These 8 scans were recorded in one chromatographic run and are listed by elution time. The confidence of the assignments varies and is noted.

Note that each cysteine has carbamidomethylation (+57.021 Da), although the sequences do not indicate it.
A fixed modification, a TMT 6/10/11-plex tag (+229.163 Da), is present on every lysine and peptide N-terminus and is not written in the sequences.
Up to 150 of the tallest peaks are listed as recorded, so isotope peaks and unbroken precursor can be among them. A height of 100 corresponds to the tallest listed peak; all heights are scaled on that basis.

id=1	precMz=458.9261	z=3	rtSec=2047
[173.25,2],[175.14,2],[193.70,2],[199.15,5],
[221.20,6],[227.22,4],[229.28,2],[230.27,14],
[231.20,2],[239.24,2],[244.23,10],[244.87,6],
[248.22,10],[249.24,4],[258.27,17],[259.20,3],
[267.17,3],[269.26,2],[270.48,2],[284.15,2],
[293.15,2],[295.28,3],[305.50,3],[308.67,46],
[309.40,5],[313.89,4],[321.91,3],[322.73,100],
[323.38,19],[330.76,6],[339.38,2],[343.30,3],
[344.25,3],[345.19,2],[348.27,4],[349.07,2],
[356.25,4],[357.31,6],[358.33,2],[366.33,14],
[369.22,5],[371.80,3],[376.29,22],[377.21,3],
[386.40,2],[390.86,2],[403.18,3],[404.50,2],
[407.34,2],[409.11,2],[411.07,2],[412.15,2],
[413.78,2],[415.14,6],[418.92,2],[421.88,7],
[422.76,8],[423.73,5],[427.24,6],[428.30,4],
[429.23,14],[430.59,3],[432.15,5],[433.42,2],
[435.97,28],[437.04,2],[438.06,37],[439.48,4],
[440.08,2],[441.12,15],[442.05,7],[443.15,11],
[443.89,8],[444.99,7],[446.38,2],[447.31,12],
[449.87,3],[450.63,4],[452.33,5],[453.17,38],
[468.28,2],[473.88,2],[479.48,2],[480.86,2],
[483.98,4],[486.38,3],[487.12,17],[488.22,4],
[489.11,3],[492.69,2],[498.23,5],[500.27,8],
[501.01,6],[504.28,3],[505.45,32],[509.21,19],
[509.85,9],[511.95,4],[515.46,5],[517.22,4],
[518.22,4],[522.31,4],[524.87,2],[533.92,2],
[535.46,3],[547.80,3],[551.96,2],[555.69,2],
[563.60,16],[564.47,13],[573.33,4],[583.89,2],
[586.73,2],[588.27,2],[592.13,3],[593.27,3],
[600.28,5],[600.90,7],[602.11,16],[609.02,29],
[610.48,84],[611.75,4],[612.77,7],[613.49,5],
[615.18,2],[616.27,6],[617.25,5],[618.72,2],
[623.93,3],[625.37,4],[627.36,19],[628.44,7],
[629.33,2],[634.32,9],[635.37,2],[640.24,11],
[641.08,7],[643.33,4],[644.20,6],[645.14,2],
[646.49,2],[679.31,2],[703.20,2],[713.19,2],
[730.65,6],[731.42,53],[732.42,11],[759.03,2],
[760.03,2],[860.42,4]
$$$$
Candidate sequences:
1) REEPEEK (0.75)
Explained peaks: y1 376.29 | y2 505.45 | y3 634.32 | y4 731.42 | y4++ 366.33 | y5 860.42 | b2++ 258.27 | b3++ 322.73 | b5++ 435.97 | b6++ 500.27 | b3-NH3 627.36 | prec-H2O+++ 453.17 | y1 13C 377.21 | b3-NH3 13C 628.44 | y3 13C 635.37 | y4 13C 732.42

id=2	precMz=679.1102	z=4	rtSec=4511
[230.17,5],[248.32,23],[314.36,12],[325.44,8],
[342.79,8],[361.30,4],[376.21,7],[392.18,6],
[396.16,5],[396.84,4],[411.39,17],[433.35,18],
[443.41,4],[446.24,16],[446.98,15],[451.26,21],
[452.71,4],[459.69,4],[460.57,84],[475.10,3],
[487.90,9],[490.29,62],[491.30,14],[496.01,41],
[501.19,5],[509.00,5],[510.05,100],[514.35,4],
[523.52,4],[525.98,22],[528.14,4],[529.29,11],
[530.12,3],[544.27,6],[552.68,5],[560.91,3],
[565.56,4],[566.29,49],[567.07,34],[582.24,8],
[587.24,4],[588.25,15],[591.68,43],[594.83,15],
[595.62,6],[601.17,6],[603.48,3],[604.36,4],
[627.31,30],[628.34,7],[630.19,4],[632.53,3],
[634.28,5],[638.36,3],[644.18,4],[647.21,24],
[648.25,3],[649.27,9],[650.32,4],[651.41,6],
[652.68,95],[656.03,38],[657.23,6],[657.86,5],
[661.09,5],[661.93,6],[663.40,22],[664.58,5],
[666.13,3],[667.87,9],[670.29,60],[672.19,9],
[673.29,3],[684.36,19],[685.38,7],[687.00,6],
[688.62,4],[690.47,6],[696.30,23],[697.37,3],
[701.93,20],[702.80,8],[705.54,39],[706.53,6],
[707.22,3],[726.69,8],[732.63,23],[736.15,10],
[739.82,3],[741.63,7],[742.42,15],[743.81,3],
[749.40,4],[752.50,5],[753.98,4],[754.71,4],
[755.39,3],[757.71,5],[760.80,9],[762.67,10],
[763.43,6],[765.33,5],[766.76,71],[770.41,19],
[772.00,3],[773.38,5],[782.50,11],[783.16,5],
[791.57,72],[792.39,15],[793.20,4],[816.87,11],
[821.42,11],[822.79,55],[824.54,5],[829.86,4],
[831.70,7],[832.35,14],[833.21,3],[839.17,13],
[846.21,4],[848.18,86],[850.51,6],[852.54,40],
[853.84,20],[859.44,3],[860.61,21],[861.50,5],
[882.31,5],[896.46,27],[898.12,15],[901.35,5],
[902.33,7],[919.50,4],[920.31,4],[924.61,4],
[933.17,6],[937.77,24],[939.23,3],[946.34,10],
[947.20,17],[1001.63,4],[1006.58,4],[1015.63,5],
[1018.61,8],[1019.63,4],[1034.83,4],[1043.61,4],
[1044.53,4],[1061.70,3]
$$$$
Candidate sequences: unidentified

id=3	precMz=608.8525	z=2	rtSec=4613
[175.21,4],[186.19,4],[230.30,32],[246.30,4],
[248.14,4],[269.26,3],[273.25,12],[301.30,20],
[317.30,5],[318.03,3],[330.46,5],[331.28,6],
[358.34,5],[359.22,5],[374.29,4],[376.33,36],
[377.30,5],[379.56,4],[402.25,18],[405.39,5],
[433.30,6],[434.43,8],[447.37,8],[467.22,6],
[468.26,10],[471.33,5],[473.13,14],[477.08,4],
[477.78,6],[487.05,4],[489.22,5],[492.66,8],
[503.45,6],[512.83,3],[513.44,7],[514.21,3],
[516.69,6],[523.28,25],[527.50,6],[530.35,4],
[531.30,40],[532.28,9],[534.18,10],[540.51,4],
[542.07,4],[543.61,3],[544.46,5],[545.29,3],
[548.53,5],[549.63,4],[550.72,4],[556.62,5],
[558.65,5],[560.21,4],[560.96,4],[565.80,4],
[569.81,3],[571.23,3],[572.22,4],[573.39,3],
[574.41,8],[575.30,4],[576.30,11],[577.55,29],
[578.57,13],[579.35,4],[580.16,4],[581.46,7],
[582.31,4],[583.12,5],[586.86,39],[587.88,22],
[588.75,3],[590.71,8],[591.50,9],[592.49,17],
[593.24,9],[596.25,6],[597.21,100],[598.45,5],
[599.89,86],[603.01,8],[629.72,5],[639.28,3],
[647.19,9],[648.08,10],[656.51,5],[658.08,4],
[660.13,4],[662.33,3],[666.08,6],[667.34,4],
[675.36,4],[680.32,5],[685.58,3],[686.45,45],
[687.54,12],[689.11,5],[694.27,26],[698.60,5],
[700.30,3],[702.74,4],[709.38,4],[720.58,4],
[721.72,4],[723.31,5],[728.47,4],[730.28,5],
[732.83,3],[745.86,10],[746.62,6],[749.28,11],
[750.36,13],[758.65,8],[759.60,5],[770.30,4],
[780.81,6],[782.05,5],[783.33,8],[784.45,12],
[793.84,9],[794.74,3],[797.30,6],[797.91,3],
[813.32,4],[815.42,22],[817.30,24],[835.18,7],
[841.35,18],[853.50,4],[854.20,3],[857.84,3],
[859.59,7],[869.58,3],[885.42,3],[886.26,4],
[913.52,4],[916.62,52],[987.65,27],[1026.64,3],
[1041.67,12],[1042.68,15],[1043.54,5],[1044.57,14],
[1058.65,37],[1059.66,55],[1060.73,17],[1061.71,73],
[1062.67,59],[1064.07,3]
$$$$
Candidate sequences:
1) ATQREVQR (0.55)
Explained peaks: y1 175.21 | y4 531.30 | y7 916.62 | b1 301.30 | b3 530.35 | b4 686.45 | b7 1042.68 | a1 273.25 | a2 374.29 | y3 or b2 402.25 | y6 or b5 815.42 | prec-H2O++ 599.89 | y4 13C 532.28 | b7 13C 1043.54

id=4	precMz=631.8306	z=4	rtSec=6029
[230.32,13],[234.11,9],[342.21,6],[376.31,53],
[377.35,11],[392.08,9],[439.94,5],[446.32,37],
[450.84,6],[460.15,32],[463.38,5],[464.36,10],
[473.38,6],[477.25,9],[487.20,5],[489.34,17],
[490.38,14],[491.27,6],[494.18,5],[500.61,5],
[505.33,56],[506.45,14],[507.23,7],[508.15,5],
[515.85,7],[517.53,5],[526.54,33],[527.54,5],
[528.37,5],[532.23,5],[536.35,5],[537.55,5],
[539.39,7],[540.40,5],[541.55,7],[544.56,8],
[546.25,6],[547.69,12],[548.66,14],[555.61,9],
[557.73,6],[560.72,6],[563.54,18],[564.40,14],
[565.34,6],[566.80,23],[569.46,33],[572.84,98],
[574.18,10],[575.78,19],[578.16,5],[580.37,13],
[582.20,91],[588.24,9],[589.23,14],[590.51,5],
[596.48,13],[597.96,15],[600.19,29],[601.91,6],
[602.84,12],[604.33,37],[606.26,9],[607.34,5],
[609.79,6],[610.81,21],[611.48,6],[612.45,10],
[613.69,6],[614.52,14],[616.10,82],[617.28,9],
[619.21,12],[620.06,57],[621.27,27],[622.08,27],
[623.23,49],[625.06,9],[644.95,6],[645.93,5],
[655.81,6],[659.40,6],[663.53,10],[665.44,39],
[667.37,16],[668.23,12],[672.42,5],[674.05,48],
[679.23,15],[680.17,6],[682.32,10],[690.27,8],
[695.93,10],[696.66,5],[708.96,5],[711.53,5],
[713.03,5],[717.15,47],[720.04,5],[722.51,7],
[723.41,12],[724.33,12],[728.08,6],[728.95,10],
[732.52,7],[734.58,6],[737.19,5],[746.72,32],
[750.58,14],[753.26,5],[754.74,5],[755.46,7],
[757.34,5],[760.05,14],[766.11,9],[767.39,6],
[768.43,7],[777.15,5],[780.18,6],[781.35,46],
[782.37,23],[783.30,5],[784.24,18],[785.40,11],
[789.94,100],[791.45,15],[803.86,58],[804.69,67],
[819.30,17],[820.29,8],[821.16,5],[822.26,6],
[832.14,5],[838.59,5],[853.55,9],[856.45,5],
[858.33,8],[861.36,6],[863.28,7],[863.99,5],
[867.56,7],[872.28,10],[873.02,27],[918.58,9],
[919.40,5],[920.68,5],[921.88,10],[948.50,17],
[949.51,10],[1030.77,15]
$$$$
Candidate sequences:
1) MEVTEEWKDHFEEK (0.95)
Monoisotopic mass: 2523.2924 Da
Explained peaks: y1 376.31 | y2 505.33 | y4 781.35 | y5 918.58 | y7++ 695.93 | y8+++ 526.54 | y9++ 853.55 | y9+++ 569.46 | b3 589.23 | b5 819.30 | b6 948.50 | b8++ 746.72 | b9++ 803.86 | b10+++ 582.20 | b12+++ 674.05 | b13+++ 717.15 | y1 13C 377.35 | y2 13C 506.45 | y4 13C 782.37 | b5 13C 820.29 | y5 13C 919.40 | b6 13C 949.51

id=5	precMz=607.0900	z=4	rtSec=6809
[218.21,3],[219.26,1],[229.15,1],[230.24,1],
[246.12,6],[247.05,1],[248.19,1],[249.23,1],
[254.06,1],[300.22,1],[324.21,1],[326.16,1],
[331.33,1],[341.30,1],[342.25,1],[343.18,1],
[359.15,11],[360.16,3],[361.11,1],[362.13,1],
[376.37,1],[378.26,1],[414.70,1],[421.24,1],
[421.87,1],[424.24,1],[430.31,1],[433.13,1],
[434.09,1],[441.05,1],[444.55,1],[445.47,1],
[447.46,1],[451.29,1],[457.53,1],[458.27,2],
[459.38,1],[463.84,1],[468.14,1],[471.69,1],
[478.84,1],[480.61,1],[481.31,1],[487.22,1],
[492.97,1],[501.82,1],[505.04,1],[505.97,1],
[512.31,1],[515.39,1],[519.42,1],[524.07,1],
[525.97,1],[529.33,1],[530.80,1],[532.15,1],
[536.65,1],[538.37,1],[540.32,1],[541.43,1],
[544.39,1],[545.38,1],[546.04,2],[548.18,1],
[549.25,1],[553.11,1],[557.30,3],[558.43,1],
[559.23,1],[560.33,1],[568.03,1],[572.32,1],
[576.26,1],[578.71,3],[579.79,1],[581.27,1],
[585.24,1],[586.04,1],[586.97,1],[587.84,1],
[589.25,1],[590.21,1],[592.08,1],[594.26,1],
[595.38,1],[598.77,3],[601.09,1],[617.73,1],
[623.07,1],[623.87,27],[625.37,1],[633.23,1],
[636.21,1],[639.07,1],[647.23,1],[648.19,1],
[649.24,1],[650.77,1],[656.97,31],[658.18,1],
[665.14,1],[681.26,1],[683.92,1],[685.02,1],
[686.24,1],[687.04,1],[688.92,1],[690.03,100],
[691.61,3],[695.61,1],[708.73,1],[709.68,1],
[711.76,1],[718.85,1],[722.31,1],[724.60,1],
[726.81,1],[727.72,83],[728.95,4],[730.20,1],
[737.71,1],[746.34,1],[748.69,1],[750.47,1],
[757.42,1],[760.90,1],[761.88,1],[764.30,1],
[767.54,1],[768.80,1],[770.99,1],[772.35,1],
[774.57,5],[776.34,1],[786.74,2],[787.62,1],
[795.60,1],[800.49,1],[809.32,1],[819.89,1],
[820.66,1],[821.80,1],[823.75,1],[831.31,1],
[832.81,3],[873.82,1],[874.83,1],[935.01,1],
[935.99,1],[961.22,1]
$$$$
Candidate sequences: unidentified

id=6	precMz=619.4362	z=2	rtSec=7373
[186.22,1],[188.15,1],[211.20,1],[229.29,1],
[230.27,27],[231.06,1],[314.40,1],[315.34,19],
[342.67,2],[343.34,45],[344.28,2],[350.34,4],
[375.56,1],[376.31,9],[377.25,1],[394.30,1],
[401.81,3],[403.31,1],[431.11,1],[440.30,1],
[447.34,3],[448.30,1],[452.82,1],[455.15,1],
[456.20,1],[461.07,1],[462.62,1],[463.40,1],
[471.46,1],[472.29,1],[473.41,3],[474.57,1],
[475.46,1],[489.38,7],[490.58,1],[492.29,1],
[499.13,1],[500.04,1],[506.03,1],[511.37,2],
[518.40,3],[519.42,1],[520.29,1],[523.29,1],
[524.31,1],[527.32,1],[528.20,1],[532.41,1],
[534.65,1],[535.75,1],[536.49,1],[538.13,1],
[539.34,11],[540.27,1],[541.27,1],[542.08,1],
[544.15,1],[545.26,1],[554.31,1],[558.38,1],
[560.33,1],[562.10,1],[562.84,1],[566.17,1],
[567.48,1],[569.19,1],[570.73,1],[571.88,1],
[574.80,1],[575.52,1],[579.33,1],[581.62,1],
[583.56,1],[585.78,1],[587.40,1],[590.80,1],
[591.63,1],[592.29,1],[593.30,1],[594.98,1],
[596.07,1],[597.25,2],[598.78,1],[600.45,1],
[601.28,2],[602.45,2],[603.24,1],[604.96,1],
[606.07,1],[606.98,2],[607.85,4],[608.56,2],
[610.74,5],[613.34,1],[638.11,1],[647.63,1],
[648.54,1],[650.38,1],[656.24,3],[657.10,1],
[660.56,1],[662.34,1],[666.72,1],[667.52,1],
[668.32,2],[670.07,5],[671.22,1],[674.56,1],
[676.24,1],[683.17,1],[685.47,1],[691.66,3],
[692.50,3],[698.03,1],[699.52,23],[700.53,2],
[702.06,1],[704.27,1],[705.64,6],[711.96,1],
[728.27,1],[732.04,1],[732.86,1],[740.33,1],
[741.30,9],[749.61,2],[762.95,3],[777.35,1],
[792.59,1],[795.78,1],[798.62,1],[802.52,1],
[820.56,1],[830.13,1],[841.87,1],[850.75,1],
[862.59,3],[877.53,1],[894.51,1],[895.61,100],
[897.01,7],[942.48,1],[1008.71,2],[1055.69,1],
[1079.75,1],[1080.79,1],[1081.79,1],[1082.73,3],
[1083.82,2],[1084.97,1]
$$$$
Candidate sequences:
1) IPVPILK (0.90)
Monoisotopic mass: 1236.8575 Da
Explained peaks: y1 376.31 | y2 489.38 | y4 699.52 | y4++ 350.34 | y6 895.61 | b1 343.34 | b3 539.34 | b6 862.59 | a1 315.34 | y1 13C 377.25 | y2 13C 490.58 | b3 13C 540.27 | y4 13C 700.53

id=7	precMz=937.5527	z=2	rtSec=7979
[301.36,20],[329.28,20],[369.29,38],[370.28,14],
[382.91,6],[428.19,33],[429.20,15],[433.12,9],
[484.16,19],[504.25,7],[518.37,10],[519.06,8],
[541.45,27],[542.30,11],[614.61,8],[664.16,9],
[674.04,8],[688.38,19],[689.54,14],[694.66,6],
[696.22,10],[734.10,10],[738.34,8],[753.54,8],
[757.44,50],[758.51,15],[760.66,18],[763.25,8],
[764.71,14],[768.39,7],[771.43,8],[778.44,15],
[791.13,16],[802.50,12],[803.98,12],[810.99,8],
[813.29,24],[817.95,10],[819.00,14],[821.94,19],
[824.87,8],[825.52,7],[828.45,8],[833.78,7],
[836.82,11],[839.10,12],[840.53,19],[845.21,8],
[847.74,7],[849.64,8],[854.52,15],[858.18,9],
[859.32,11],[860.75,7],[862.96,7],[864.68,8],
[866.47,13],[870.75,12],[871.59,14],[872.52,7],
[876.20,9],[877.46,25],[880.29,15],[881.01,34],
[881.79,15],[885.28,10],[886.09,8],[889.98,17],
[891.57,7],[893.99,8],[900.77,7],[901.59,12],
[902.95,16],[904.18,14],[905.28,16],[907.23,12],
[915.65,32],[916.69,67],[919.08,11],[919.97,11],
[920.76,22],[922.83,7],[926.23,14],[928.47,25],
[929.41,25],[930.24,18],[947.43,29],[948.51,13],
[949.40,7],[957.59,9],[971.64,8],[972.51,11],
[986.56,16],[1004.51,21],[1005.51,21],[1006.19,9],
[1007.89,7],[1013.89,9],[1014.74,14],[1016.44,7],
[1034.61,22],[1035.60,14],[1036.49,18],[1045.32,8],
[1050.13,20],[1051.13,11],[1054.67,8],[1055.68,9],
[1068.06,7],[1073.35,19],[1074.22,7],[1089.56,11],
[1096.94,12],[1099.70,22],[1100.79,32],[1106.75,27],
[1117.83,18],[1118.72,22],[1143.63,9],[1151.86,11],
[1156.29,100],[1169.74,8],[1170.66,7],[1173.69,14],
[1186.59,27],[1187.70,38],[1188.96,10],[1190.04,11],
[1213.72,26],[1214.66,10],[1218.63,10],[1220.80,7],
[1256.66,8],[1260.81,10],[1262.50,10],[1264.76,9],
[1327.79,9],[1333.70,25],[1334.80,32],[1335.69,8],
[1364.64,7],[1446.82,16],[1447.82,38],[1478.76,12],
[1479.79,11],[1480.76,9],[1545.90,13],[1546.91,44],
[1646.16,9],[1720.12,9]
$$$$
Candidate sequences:
1) VVLFNTTIPAATIER (0.95)
Monoisotopic mass: 1873.0876 Da
Explained peaks: y4 518.37 | y7 757.44 | y9 971.64 | y11 1186.59 | y12 1333.70 | y13 1446.82 | y14 1545.90 | b1 329.28 | b2 428.19 | b3 541.45 | b4 688.38 | b5 802.50 | b7 1004.51 | y11-NH3 1169.74 | b7-H2O 986.56 | b8-H2O 1099.70 | prec-H2O++ 928.47 | b3 13C 542.30 | y7 13C 758.51 | y11-NH3 13C 1170.66

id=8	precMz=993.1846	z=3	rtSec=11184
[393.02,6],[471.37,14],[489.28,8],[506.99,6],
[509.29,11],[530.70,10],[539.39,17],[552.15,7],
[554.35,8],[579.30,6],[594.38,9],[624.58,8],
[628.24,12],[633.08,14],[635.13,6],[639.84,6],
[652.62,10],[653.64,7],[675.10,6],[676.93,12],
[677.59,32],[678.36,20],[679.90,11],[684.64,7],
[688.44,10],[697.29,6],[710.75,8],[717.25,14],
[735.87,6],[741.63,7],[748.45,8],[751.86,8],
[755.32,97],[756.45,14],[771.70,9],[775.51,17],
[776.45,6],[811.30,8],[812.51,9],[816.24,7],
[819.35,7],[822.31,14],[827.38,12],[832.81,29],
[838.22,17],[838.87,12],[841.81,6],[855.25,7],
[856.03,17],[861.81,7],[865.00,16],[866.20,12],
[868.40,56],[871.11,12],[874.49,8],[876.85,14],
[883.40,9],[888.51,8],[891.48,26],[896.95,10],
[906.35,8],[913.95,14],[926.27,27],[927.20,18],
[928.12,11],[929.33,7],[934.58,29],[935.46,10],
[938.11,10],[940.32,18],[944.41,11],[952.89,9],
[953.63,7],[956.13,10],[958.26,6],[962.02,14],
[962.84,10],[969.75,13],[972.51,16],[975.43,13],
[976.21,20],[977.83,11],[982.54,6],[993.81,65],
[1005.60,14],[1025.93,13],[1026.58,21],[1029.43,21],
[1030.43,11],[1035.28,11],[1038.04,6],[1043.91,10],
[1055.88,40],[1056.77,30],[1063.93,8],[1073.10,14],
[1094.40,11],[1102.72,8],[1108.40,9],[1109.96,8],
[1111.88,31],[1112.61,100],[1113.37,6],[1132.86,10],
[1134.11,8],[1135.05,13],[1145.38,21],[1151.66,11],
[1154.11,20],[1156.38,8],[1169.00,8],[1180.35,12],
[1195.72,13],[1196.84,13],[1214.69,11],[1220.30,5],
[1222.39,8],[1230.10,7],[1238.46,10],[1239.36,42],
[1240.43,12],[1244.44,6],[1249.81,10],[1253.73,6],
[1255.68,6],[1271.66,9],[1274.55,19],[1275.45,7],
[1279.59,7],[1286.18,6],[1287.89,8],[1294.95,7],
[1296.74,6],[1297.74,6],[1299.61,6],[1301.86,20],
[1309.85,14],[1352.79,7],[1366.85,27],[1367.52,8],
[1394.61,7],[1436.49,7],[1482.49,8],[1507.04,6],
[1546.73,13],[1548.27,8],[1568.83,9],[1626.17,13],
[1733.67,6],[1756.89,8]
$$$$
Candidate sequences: not identified

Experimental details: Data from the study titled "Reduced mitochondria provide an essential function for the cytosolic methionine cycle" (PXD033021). Sample species: Paratrimastix pyriformis. The sample: material: cells; tmt channels: differential centrifugation subcellular fractions (LOPIT). The protease used was trypsin. For these measurements the instrument was Orbitrap Fusion and fragmentation was done by CID. Low-resolution MS/MS; allow 0.5 m/z on fragment masses.